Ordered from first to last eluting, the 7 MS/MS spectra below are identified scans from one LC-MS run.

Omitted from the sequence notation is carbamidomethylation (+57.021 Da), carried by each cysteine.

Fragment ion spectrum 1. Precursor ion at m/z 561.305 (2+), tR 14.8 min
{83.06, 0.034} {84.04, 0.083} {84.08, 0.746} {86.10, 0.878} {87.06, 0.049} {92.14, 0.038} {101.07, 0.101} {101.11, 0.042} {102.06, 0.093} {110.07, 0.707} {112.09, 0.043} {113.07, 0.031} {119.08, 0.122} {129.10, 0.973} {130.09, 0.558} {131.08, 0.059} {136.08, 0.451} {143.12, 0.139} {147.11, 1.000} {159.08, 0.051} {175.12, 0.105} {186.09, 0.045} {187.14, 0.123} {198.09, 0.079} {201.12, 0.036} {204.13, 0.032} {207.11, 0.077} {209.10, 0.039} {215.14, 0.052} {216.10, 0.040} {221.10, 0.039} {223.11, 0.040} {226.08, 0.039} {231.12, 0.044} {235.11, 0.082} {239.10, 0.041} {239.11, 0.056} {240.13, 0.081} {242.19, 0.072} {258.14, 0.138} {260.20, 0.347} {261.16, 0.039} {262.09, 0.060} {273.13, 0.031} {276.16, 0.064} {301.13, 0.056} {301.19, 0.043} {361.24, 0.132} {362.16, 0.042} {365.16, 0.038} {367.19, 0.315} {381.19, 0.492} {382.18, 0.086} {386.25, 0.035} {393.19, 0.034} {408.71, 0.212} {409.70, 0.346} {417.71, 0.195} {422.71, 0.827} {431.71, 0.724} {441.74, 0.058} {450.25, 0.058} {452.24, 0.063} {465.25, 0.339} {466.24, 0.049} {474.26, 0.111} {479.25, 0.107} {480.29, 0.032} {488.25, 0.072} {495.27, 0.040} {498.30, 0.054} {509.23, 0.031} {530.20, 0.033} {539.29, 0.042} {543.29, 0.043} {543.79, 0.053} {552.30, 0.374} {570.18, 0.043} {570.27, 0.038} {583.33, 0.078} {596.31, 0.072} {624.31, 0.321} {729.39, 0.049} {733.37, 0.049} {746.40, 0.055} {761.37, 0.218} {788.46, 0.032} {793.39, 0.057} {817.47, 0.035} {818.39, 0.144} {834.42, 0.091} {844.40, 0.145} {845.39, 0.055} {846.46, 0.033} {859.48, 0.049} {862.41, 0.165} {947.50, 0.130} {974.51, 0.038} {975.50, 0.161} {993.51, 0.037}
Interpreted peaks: 147.11 -> y(1) +K | 260.20 -> y(2) +I | 361.24 -> y(3) +T | 498.30 -> y(4) +H | 226.08 -> b(2) +[Gln->pyro-Glu]-QN | 382.18 -> b(3) +R | 495.27 -> b(4) +L | 624.31 -> b(5) +E | 761.37 -> b(6) +H | 381.19 -> b(6)^2 | 862.41 -> b(7) +T | 431.71 -> b(7)^2 | 975.50 -> b(8) +I | 488.25 -> b(8)^2 | 129.10 -> y(1)-H2O | 130.09 -> y(1)-NH3 | 242.19 -> y(2)-H2O | 480.29 -> y(4)-H2O | 365.16 -> b(3)-NH3 | 844.40 -> b(7)-H2O | 845.39 -> b(7)-NH3 | 422.71 -> b(7)-H2O^2 | 479.25 -> b(8)-H2O^2 | 84.04 -> a(1) | 198.09 -> a(2) | 596.31 -> a(5) | 733.37 -> a(6) | 834.42 -> a(7) | 947.50 -> a(8) | 552.30 -> parent-H2O^2 | 187.14 -> int TI-CO | 215.14 -> int TI | 221.10 -> int HT-H2O | 239.11 -> int HT | 84.08 -> imm K-NH3 | 86.10 -> imm L/I | 87.06 -> imm N | 101.07 -> imm Q | 101.11 -> imm K | 102.06 -> imm E | 110.07 -> imm H | 112.09 -> imm R-NH3
Best match: [Gln->pyro-Glu]-QNRLEHTIK
Match confidence: 90%

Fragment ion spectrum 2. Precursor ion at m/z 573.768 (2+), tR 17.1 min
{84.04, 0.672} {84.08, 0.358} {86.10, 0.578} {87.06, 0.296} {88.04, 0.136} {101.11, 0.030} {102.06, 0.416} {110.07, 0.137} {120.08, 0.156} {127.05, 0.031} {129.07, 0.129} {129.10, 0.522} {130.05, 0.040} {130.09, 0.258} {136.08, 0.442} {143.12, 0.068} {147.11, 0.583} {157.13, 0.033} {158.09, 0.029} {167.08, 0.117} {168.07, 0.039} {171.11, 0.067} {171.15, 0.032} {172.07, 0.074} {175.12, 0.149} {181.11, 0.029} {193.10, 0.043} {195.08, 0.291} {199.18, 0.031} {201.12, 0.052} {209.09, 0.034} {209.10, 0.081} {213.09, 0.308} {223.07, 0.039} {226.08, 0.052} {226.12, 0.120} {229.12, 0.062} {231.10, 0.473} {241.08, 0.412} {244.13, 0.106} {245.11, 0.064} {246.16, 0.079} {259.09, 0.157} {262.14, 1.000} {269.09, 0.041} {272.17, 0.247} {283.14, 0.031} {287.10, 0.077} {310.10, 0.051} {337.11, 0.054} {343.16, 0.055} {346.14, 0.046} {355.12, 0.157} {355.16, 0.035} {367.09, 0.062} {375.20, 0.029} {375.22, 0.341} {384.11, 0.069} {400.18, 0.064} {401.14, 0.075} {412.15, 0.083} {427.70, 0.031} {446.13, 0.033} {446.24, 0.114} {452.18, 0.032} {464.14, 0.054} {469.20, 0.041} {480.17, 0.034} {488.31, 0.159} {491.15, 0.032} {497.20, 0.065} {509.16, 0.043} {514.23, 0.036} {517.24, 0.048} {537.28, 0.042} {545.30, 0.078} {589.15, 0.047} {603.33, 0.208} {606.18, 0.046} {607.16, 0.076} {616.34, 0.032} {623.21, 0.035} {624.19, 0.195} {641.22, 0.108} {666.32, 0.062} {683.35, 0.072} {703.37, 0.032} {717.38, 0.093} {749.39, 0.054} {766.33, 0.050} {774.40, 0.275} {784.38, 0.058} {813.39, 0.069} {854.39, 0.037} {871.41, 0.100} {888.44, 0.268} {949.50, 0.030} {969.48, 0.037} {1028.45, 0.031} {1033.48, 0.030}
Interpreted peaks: 147.11 -> y(1) +K | 262.14 -> y(2) +D | 375.22 -> y(3) +I | 488.31 -> y(4) +L | 603.33 -> y(5) +D | 717.38 -> y(6) +N | 774.40 -> y(7) +G | 888.44 -> y(8) +N | 259.09 -> b(2) +EE | 129.10 -> y(1)-H2O | 130.09 -> y(1)-NH3 | 244.13 -> y(2)-H2O | 245.11 -> y(2)-NH3 | 871.41 -> y(8)-NH3 | 241.08 -> b(2)-H2O | 355.12 -> b(3)-H2O | 412.15 -> b(4)-H2O | 641.22 -> b(6)-H2O | 102.06 -> a(1) | 231.10 -> a(2) | 172.07 -> int NG | 201.12 -> int DL-CO | 229.12 -> int DL | 287.10 -> int GND | 343.16 -> int NDL | 400.18 -> int GNDL | 401.14 -> int NGND | 84.04 -> imm E-H2O | 84.08 -> imm K-NH3 | 86.10 -> imm L/I | 87.06 -> imm N | 88.04 -> imm D | 101.11 -> imm K
Best match: EENGNDLIDK
Match confidence: 99%

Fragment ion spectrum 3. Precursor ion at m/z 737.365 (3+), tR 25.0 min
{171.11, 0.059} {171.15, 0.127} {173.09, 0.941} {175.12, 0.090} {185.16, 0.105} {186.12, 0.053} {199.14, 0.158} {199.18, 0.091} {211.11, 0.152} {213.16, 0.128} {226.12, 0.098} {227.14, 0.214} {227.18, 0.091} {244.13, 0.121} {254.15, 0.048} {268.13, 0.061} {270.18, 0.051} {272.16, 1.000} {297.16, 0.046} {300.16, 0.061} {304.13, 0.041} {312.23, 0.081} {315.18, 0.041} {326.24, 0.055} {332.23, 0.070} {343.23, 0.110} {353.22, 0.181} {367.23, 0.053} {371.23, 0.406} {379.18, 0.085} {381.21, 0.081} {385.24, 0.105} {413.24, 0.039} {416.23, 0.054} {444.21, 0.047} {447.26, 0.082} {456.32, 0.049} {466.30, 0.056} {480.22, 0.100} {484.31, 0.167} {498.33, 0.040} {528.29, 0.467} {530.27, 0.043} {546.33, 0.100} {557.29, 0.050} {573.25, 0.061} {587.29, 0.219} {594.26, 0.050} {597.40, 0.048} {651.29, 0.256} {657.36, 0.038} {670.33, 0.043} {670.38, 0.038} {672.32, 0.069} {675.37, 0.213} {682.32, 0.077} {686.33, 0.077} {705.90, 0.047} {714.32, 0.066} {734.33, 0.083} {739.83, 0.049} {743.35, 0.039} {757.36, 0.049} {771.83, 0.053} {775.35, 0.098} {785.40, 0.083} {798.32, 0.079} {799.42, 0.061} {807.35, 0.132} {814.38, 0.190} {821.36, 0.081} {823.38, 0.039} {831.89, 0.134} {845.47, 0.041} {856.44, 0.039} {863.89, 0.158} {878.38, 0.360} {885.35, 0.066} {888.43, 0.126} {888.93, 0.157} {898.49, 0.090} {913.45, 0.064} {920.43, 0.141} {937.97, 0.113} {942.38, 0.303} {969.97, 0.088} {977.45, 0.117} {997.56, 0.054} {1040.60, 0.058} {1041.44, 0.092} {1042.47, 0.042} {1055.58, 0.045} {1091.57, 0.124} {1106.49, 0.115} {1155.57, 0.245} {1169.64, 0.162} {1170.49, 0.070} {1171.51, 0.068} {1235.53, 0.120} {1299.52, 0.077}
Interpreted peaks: 175.12 -> y(1) +R | 379.18 -> y(3) +GM[Oxidation] | 480.22 -> y(4) +T | 594.26 -> y(5) +N | 651.29 -> y(6) +G | 798.32 -> y(7) +M[Oxidation] | 885.35 -> y(8) +S | 942.38 -> y(9) +G | 1041.44 -> y(10) +V | 1170.49 -> y(11) +E | 1299.52 -> y(12) +E | 714.32 -> y(13)^2 +K | 771.83 -> y(14)^2 +D | 807.35 -> y(15)^2 +A | 863.89 -> y(16)^2 +L | 920.43 -> y(17)^2 +I | 969.97 -> y(18)^2 +V | 173.09 -> b(2) +TA | 272.16 -> b(3) +V | 371.23 -> b(4) +V | 484.31 -> b(5) +I | 597.40 -> b(6) +L | 1040.60 -> b(10) | 1169.64 -> b(11) +E | 315.18 -> y(3)-CH4SO | 416.23 -> y(4)-CH4SO | 530.27 -> y(5)-CH4SO | 587.29 -> y(6)-CH4SO | 734.33 -> y(7)-CH4SO | 821.36 -> y(8)-CH4SO | 878.38 -> y(9)-CH4SO | 977.45 -> y(10)-CH4SO | 1106.49 -> y(11)-CH4SO | 1235.53 -> y(12)-CH4SO | 682.32 -> y(13)-CH4SO^2 | 739.83 -> y(14)-CH4SO^2 | 775.35 -> y(15)-CH4SO^2 | 831.89 -> y(16)-CH4SO^2 | 888.43 -> y(17)-CH4SO^2 | 937.97 -> y(18)-CH4SO^2 | 254.15 -> b(3)-H2O | 353.22 -> b(4)-H2O | 466.30 -> b(5)-H2O | 343.23 -> a(4) | 456.32 -> a(5) | 171.11 -> int AV | 171.15 -> int VV-CO | 185.16 -> int VI-CO | 199.14 -> int VV | 199.18 -> int IL-CO | 213.16 -> int VI | 227.18 -> int IL | 244.13 -> int DK | 270.18 -> int AVV | 300.16 -> int LAD | 312.23 -> int VVI | 326.24 -> int VIL | 413.24 -> int ILAD | 444.21 -> int ADKE | 888.93 -> y(17)-CH4SO^2 M+1
Best match: TAVVILADKEEVGSM[Oxidation]GNTGM[Oxidation]R
Match confidence: 99%

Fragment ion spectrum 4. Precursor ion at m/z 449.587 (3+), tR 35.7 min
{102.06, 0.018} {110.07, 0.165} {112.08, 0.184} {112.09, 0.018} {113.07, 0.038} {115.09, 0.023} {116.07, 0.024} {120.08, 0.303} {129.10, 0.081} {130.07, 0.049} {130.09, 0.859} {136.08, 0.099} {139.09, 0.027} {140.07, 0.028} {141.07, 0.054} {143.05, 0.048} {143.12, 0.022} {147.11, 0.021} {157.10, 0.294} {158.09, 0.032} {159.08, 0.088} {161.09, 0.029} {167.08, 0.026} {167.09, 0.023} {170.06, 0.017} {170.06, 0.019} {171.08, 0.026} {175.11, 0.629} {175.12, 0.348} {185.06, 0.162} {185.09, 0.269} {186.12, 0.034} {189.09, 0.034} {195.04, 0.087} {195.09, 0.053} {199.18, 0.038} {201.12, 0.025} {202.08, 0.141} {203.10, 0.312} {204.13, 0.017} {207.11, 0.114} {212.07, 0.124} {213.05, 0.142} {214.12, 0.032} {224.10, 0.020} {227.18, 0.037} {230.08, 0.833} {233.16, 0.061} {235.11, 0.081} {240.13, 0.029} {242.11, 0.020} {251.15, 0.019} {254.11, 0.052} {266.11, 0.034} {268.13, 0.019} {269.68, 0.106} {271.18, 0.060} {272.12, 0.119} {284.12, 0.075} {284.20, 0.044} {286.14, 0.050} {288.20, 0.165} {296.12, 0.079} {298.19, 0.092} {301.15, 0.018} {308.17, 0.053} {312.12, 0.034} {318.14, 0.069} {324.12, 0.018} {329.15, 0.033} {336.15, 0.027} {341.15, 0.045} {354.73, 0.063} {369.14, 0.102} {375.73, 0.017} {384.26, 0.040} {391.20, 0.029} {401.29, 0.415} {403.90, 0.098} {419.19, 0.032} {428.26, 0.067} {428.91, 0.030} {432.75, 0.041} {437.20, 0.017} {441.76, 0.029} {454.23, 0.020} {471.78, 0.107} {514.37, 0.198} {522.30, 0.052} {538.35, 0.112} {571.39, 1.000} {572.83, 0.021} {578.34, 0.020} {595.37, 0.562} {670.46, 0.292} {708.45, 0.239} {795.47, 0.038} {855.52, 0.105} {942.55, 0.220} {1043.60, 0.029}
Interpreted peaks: 175.12 -> y(1) +R | 288.20 -> y(2) +L | 401.29 -> y(3) +L | 538.35 -> y(4) +H | 269.68 -> y(4)^2 | 595.37 -> y(5) +G | 298.19 -> y(5)^2 | 708.45 -> y(6) +I | 354.73 -> y(6)^2 | 855.52 -> y(7) +F | 428.26 -> y(7)^2 | 942.55 -> y(8) +S | 471.78 -> y(8)^2 | 1043.60 -> y(9) +T | 522.30 -> y(9)^2 | 572.83 -> y(10)^2 +T | 203.10 -> b(2) +TT | 158.09 -> y(1)-NH3 | 271.18 -> y(2)-NH3 | 384.26 -> y(3)-NH3 | 578.34 -> y(5)-NH3 | 185.09 -> b(2)-H2O | 286.14 -> b(3)-H2O | 175.11 -> a(2) | 308.17 -> int IGH | 318.14 -> int TSF-H2O | 336.15 -> int TSF | 437.20 -> int TTSF | 110.07 -> imm H | 112.09 -> imm R-NH3 | 120.08 -> imm F
Best match: TTTTSFIGHLLR
Match confidence: 99%

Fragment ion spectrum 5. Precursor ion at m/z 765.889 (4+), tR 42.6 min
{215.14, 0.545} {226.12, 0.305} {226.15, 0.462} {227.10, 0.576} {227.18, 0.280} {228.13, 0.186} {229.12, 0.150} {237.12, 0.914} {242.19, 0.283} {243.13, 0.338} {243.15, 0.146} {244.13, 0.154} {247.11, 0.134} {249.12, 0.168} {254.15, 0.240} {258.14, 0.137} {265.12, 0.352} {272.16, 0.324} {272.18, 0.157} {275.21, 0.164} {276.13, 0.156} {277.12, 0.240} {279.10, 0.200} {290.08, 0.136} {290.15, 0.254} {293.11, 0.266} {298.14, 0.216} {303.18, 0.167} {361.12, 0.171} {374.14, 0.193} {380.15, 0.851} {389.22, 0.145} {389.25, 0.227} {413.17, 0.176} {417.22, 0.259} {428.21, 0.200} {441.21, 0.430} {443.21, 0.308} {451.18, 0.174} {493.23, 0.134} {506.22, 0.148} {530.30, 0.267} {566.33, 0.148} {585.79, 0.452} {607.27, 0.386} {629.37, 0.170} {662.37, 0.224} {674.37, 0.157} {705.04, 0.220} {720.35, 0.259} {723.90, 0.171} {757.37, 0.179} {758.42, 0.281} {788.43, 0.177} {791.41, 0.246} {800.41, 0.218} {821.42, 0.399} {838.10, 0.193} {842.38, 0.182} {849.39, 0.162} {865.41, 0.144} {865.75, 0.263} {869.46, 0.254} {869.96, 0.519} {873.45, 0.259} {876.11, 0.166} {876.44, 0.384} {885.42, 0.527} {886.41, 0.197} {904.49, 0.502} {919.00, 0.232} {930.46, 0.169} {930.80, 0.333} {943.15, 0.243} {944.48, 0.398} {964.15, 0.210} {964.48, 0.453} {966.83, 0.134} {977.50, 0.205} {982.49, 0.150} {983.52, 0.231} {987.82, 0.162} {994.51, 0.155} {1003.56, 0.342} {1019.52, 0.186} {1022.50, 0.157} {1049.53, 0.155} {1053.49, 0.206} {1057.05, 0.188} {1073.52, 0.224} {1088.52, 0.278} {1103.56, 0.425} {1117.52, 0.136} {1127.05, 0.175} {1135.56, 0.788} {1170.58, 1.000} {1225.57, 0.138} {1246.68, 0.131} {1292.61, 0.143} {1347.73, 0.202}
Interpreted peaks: 275.21 -> y(2) +KK | 389.25 -> y(3) +N | 662.37 -> y(5) +CI | 791.41 -> y(6) +E | 904.49 -> y(7) +L | 1003.56 -> y(8) +V | 566.33 -> y(9)^2 +K | 1246.68 -> y(10) +D | 1347.73 -> y(11) +T | 674.37 -> y(11)^2 | 723.90 -> y(12)^2 +V | 788.43 -> y(13)^2 +E | 869.96 -> y(14)^2 +Y | 1022.50 -> y(17)^2 +M[Oxidation]SA | 876.11 -> y(22)^3 | 930.46 -> y(23)^3 +Y | 964.15 -> y(24)^3 +T | 987.82 -> y(25)^3 +A | 272.16 -> b(3) +VAT | 1135.56 -> b(20)^2 | 254.15 -> b(3)-H2O | 1127.05 -> b(20)-NH3^2 | 374.14 -> int PEM[Oxidation] | 380.15 -> int TYD | 451.18 -> int ATYD | 493.23 -> int TYDL | 876.44 -> y(22)^3 M+1 | 930.80 -> y(23)^3 M+1 | 964.48 -> y(24)^3 M+1
Best match: VATYDLKPEM[Oxidation]SAYEVTDKVLECINKK
Match confidence: 99%

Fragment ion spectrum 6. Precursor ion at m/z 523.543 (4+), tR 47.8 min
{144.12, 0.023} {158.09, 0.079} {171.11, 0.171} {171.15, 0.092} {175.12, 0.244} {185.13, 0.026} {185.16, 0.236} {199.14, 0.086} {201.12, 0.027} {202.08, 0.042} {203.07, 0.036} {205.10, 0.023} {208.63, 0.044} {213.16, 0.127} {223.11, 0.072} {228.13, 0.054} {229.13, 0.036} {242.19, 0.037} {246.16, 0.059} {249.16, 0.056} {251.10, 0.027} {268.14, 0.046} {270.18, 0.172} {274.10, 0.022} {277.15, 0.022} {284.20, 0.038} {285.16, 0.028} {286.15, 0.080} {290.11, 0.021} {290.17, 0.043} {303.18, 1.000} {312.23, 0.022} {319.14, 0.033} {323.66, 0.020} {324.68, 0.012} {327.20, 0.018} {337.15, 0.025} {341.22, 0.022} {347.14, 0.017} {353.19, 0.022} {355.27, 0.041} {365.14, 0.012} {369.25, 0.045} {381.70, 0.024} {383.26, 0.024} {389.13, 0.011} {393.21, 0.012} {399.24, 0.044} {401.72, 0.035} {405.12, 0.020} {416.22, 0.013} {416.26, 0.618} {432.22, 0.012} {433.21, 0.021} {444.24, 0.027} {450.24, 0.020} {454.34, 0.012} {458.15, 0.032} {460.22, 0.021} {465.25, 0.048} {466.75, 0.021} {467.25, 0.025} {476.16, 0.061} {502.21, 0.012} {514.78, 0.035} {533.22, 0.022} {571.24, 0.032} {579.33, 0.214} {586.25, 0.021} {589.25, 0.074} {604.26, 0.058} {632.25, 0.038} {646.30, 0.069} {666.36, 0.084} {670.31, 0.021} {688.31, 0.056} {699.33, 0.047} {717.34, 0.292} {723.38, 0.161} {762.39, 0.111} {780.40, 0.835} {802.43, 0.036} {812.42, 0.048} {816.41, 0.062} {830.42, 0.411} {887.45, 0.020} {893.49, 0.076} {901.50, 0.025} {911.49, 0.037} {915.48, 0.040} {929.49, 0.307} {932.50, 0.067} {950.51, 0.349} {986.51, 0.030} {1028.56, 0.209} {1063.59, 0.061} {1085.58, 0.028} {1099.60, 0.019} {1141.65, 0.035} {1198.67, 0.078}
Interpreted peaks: 175.12 -> y(1) +R | 246.16 -> y(2) +A | 303.18 -> y(3) +G | 416.26 -> y(4) +L | 208.63 -> y(4)^2 | 579.33 -> y(5) +Y | 290.17 -> y(5)^2 | 666.36 -> y(6) +S | 723.38 -> y(7) +G | 780.40 -> y(8) +G | 893.49 -> y(9) +I | 950.51 -> y(10) +G | 1063.59 -> y(11) +I | 242.19 -> b(2) +IK | 444.24 -> b(4) +SD | 646.30 -> b(6) +SD | 323.66 -> b(6)^2 | 717.34 -> b(7) +A | 830.42 -> b(8) +L | 929.49 -> b(9) +V | 465.25 -> b(9)^2 | 1028.56 -> b(10) +V | 514.78 -> b(10)^2 | 1141.65 -> b(11) +I | 1198.67 -> b(12) +G | 158.09 -> y(1)-NH3 | 229.13 -> y(2)-NH3 | 286.15 -> y(3)-NH3 | 399.24 -> y(4)-NH3 | 324.68 -> y(6)-H2O^2 | 353.19 -> y(7)-H2O^2 | 762.39 -> y(8)-H2O | 381.70 -> y(8)-H2O^2 | 932.50 -> y(10)-H2O | 466.75 -> y(10)-H2O^2 | 699.33 -> b(7)-H2O | 812.42 -> b(8)-H2O | 911.49 -> b(9)-H2O | 802.43 -> a(8) | 901.50 -> a(9) | 171.11 -> int IG | 171.15 -> int VV-CO | 185.13 -> int AL | 185.16 -> int LV-CO | 199.14 -> int VV | 202.08 -> int GGS | 203.07 -> int SD | 213.16 -> int LV | 223.11 -> int SY-CO | 228.13 -> int GIG | 249.16 -> int YL-CO | 251.10 -> int SY | 270.18 -> int VIG | 274.10 -> int SDA | 277.15 -> int YL | 284.20 -> int ALV | 285.16 -> int GIGG | 312.23 -> int LVV | 341.22 -> int IGIG | 365.14 -> int GGSY | 369.25 -> int VVIG | 383.26 -> int ALVV | 389.13 -> int DSDA | 405.12 -> int SDSD
Best match: IKSDSDALVVIGIGGSYLGAR
Match confidence: 99%

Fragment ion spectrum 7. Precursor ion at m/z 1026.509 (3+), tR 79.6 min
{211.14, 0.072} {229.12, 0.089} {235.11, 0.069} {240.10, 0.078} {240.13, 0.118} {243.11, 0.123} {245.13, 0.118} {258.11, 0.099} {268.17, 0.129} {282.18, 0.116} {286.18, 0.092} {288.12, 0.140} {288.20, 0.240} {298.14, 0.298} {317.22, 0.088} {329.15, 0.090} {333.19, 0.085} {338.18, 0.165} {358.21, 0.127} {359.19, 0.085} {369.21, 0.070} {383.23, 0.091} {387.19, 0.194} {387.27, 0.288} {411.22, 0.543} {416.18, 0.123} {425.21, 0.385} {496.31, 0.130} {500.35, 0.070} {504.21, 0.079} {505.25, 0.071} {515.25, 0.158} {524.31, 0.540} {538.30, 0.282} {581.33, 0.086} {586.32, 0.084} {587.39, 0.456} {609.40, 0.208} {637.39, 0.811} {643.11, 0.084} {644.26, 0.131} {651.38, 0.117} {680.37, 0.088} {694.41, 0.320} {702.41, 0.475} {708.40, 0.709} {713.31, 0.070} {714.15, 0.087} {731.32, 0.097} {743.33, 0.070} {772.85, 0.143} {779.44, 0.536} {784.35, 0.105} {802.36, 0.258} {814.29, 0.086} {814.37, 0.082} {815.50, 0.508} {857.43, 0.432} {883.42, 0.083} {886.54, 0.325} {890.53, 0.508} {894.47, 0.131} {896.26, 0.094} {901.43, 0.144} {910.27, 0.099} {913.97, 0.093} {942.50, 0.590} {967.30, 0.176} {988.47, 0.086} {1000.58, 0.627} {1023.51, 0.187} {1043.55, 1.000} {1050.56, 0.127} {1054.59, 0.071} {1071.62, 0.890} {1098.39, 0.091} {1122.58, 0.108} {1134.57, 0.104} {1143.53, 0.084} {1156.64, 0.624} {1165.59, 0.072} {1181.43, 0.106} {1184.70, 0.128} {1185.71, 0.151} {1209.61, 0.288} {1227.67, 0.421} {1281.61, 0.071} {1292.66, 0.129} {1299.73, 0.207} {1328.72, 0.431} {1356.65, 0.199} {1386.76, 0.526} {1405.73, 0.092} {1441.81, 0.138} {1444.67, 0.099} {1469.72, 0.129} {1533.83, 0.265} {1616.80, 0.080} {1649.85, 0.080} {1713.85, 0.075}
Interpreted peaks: 288.20 -> y(2) +LR | 387.27 -> y(3) +V | 500.35 -> y(4) +I | 587.39 -> y(5) +S | 702.41 -> y(6) +D | 815.50 -> y(7) +I | 886.54 -> y(8) +A | 1000.58 -> y(9) +N | 1071.62 -> y(10) +A | 1184.70 -> y(11) +I | 1299.73 -> y(12) +D | 1386.76 -> y(13) +S | 1533.83 -> y(14) +F | 387.19 -> b(4) | 515.25 -> b(5) +Q | 731.32 -> b(7) +SE | 802.36 -> b(8) +A | 901.43 -> b(9) +V | 1143.53 -> b(11) +NQ | 1054.59 -> y(10)-NH3 | 1023.51 -> y(19)-NH3^2 | 1165.59 -> y(22)-NH3^2 | 240.13 -> b(3)-H2O | 713.31 -> b(7)-H2O | 784.35 -> b(8)-H2O | 883.42 -> b(9)-H2O | 359.19 -> a(4) | 288.12 -> int SAE | 329.15 -> int AEQ | 416.18 -> int SAEQ | 1185.71 -> y(11) M+1
Best match: VSAEQSEAVNQTDNAFSDIANAIDSIVLR
Match confidence: 99%

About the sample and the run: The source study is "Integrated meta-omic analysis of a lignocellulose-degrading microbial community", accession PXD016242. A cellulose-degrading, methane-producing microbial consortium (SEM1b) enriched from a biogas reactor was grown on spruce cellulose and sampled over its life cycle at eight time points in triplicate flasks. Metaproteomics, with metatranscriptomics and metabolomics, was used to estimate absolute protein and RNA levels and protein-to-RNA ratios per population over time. Sample conditions: organism: SEM1b microbial consortium (Ruminiclostridium thermocellum, Coprothermobacter proteolyticus, Methanothermobacter thermautotrophicus and others); material: cells from culture; medium: spruce cellulose medium; time: 23 h. Protease used: trypsin. Note that the data were acquired on Q Exactive with HCD fragmentation.